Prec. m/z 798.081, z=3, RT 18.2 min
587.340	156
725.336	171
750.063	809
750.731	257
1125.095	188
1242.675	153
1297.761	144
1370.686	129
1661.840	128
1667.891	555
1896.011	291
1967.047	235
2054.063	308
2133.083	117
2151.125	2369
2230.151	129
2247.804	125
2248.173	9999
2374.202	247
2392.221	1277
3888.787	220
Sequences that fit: {"GSPPSADLPSLQPSRSIDERLLG": "90%"}
Modified residues: none
Formula: C102H170N30O36
Monoisotopic mass: 2391.2394 Da
Matched intensity: 93%
Cleavages seen: 9 of 22
Neutral mass: 2391.221 Da
Stretches of unproven order: G1-S2, D7-L8, P9-L11, P13-D18, E19-G23
Peak assignments: 2248.173 [y21], 2151.125 [y20], 2392.221 [precursor], 750.063 [y21^3], 1667.891 [y15], 2054.063 [y19], 1896.011 [y17], 1967.047 [y18], 725.336 [b8], 587.340 [y5], 1242.675 [y11], 2230.151 [y21-H2O], 1370.686 [y12], 2133.083 [y20-H2O]

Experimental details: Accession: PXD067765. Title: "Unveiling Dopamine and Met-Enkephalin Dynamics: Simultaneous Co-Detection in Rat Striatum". Taxon: Rattus norvegicus. Digestion enzyme: none used. For these measurements the instrument was timsTOF Pro 2.